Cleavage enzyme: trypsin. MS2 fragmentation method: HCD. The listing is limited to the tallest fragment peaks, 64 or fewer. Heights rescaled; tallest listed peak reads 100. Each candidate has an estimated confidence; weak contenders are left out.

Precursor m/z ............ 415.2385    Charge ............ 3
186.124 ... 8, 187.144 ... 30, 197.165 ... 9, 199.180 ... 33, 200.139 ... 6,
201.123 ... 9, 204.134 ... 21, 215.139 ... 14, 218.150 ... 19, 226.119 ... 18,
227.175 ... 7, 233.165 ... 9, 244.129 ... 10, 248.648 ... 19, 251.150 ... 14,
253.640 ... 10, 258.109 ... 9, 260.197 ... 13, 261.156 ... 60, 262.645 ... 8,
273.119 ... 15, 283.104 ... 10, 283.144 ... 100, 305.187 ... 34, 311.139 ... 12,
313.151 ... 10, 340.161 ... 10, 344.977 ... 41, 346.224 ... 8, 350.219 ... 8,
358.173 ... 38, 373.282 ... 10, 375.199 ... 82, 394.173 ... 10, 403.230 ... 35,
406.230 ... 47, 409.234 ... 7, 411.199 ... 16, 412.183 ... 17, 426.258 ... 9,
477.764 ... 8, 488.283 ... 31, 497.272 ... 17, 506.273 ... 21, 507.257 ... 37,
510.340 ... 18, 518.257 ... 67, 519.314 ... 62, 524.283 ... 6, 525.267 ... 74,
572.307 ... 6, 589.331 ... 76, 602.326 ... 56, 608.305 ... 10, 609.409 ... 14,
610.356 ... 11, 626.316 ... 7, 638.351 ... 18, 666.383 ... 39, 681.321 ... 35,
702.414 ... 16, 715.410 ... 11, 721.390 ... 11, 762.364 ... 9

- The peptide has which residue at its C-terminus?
  Residue: lysine (K).

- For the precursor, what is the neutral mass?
  1242.694 Da. Working: subtract the proton mass 1.00728 from the m/z, then multiply by 3.

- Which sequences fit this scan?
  {"QGDKLITINGGK": "99%"}

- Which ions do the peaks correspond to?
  [(186.124, "y2-H2O"), (204.134, "y2"), (244.129, "y3-NH3"), (261.156, "y3"), (262.645, "b5-H2O++"), (273.119, "a3"), (283.104, "b3-H2O"), (358.173, "y4-NH3"), (375.199, "y4"), (409.234, "precursor-H2O+++"), (411.199, "b4-H2O"), (412.183, "b4-NH3"), (488.283, "y5"), (524.283, "b5-H2O"), (525.267, "b5-NH3"), (572.307, "y6-NH3"), (589.331, "y6"), (638.351, "b6-NH3"), (702.414, "y7")]

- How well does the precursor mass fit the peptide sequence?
  Compared with the calculated m/z (415.2383), the error amounts to +0.4 ppm.

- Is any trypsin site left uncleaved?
  1 in total, after K4.